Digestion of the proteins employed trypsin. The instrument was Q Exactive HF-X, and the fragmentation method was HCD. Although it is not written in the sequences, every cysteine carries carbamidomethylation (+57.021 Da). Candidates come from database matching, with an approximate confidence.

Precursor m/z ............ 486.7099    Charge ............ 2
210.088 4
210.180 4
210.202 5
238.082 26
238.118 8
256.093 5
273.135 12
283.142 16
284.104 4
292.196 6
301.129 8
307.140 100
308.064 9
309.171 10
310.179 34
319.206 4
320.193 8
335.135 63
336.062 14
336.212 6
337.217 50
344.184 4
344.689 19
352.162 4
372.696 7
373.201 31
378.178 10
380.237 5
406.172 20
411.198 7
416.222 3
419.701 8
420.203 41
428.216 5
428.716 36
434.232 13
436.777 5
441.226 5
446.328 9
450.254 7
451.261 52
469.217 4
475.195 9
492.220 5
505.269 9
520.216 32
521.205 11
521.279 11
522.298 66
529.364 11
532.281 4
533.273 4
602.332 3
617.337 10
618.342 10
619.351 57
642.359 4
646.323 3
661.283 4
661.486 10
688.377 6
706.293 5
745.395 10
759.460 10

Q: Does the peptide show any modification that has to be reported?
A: Yes, record phosphorylation on S3 and a SILAC label on K8.

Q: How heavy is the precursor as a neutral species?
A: The expression (m/z − 1.00728) × 2 evaluates to 971.405 Da.

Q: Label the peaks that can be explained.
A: 256.09 (b3-H3PO4) | 283.14 (int. PAN) | 310.18 (y5²⁺) | 319.21 (y2-H2O) | 320.19 (y2-NH3) | 336.06 (b3-H2O) | 337.22 (y2) | 344.69 (y6-H3PO4²⁺) | 373.20 (y7-H3PO4²⁺) | 434.23 (y3-NH3) | 451.26 (y3) | 469.22 (int. PANW) | 505.27 (y4-NH3) | 522.30 (y4) | 619.35 (y5) | 688.38 (y6-H3PO4) | 745.40 (y7-H3PO4)

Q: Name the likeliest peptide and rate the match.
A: EGS(ph)PANWK(+4) (99%)

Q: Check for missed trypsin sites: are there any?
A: None were missed.